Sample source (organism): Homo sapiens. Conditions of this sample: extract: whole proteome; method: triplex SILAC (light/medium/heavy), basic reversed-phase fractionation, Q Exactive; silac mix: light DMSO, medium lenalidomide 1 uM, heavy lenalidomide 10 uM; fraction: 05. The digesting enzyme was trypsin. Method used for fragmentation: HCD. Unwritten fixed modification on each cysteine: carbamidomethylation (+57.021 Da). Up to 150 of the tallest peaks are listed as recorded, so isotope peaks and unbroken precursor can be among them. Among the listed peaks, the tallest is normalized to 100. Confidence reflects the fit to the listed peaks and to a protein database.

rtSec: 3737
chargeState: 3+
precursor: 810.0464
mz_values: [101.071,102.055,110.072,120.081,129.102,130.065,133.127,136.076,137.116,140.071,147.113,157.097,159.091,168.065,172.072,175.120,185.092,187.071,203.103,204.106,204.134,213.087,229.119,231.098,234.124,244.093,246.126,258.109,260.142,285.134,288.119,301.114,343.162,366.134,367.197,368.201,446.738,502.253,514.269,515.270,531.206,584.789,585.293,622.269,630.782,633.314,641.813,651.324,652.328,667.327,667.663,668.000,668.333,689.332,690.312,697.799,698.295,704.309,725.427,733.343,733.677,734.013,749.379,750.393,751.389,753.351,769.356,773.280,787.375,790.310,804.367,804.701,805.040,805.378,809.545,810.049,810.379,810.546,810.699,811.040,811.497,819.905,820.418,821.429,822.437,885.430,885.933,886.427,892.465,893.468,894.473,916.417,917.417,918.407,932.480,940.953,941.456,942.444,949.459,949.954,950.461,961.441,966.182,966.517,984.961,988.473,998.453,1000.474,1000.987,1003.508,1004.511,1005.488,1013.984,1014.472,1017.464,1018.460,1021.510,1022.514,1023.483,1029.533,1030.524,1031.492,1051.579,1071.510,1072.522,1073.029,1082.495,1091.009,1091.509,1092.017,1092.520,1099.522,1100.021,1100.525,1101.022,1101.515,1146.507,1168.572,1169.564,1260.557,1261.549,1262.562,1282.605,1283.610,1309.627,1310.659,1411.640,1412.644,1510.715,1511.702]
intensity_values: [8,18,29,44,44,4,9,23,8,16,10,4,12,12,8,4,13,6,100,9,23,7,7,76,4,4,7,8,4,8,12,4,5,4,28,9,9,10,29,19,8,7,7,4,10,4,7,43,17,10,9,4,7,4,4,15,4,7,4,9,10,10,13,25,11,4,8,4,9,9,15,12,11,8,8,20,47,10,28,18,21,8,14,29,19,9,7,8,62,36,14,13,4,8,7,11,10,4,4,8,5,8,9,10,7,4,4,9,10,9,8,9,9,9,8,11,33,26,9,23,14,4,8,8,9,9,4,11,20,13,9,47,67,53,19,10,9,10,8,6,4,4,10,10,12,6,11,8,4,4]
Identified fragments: 147.113 y1 +K, 204.134 y2 +G, 367.197 y3 +Y, 514.269 y4 +F, 651.324 y5 +H, 750.393 y6 +V, 821.429 y7 +A, 892.465 y8 +A, 446.738 y8^2, 1021.510 y9 +E, 1168.572 y10 +F, 584.789 y10^2, 1282.605 y11 +N, 641.813 y11^2, 1411.640 y12 +E, 1510.715 y13 +V, 819.905 y14^2 +K, 885.430 y15^2 +M, 949.459 y16^2 +Q, 1013.984 y17^2 +E, 1099.522 y19^2 +GN, 231.098 b2 +TE, 288.119 b3 +G, 531.206 b5 +NE, 790.310 b7 +QM, 918.407 b8 +K, 1017.464 b9 +V, 1146.507 b10 +E, 1260.557 b11 +N, 630.782 b11^2, 704.309 b12^2 +F, 804.367 b14^2 +EA, 129.102 y1-H2O, 1003.508 y9-H2O, 502.253 y9-H2O^2, 940.953 y16-NH3^2, 1005.488 y17-NH3^2, 1091.009 y19-NH3^2, 213.087 b2-H2O, 773.280 b7-NH3, 622.269 b11-NH3^2, 203.103 a2, 810.049 precursor^3, 172.072 GN internal, 187.071 EG internal, 229.119 VE internal, 244.093 NE internal, 258.109 EQ internal, 260.142 MK internal, 285.134 HF internal, 301.114 EGN internal, 343.162 VEN internal, 101.071 immonium Q, 102.055 immonium E, 110.072 immonium H, 120.081 immonium F, 136.076 immonium Y, 204.106 a2 isotope, 368.201 y3 isotope, 515.270 y4 isotope, 585.293 y10^2 isotope, 652.328 y5 isotope, 810.379 precursor^3 isotope, 822.437 y7 isotope, 885.933 y15^2 isotope, 886.427 y15^2 2nd isotope, 893.468 y8 isotope, 894.473 y8 2nd isotope, 941.456 y16-NH3^2 isotope, 949.954 y16^2 isotope, 950.461 y16^2 2nd isotope, 1004.511 y9-H2O isotope, 1022.514 y9 isotope, 1091.509 y19-NH3^2 isotope, 1092.017 y19-NH3^2 2nd isotope, 1092.520 y19-NH3^2 3rd isotope, 1100.021 y19^2 isotope, 1100.525 y19^2 2nd isotope, 1101.022 y19^2 3rd isotope, 1261.549 b11 isotope, 1262.562 b11 2nd isotope, 1283.610 y11 isotope, 1412.644 y12 isotope
Best candidate: TEGNEQMKVENFEAAVHFYGK
Probability: 0.99
Elemental formula: C107H158N28O35S | Theoretical neutral mass: 2427.1165 Da | Mass error: +0.4 ppm | Share of listed intensity explained: 71% | Bond coverage: 19 of 20 | Protein: Small glutamine-rich tetratricopeptide repeat-containing protein alpha (SGTA, O43765)